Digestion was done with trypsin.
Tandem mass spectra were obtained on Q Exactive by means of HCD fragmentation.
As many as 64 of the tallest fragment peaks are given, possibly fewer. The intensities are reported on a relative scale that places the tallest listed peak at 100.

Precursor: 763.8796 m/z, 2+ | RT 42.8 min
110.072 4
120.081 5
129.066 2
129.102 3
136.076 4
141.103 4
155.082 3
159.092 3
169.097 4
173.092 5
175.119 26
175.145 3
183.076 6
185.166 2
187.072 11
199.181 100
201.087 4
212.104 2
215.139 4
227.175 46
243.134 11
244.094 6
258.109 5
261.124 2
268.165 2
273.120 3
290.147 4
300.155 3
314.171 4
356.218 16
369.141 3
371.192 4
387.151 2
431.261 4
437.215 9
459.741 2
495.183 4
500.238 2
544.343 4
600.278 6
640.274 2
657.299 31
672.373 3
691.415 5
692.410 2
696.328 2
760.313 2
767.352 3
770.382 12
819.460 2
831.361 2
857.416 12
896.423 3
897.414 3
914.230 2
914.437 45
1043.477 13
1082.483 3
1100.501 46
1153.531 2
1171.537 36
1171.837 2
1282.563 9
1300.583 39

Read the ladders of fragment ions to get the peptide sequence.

The precursor ion at m/z 763.8796 carries charge 2+, so its neutral mass is 1525.745 Da.

With water plus a proton (19.018) as the starting point, the y ladder from the C-terminus reads:
y1 175.119: +156.101 = R
y2 290.147: +115.028 = D
y3 437.215: +147.068 = F
y4 600.278: +163.063 = Y
y5 657.299: +57.021 = G
y6 770.382: +113.083 = L/I
y7 857.416: +87.034 = S
y8 914.437: +57.021 = G
y9 1043.477: +129.040 = E
y10 1100.501: +57.024 = G
y11 1171.537: +71.036 = A
y12 1300.583: +129.046 = E
From the final y ion to the full peptide (MH+): 226.17 = possibly L/I + L/I

b ladder as read from the N-terminus, with a proton (1.007) as the base:
b2 227.175: +226.168 = possibly L/I + L/I
b3 356.218: +129.043 = E

These steps get as far as <gap 226.168>EAGEGSLGYFDR, leaving the gaps open. L stands for leucine or isoleucine, which have the same mass.

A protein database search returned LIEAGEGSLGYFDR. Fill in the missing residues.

LI weighs 226.168, for the gap of 226.168.
Calculated mass 1525.741 Da; observed 1525.745 Da.

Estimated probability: 0.99
Fragment matches: 175.119 (y1), 290.147 (y2), 437.215 (y3), 600.278 (y4), 657.299 (y5), 770.382 (y6), 857.416 (y7), 914.437 (y8), 1043.477 (y9), 1100.501 (y10), 1171.537 (y11), 1300.583 (y12), 227.175 (b2), 356.218 (b3), 273.120 (y2-NH3), 640.274 (y5-NH3), 896.423 (y8-H2O), 897.414 (y8-NH3), 1082.483 (y10-H2O), 1153.531 (y11-H2O), 1282.563 (y12-H2O), 199.181 (a2), 129.066 (internal-AG), 173.092 (internal-EA-CO), 183.076 (internal-EA-H2O), 187.072 (internal-GE), 201.087 (internal-EA), 215.139 (internal-IE-CO), 243.134 (internal-IE), 244.094 (internal-GEG), 258.109 (internal-EAG), 314.171 (internal-IEA), 371.192 (internal-IEAG), 387.151 (internal-EAGE), 120.081 (immonium F), 136.076 (immonium Y)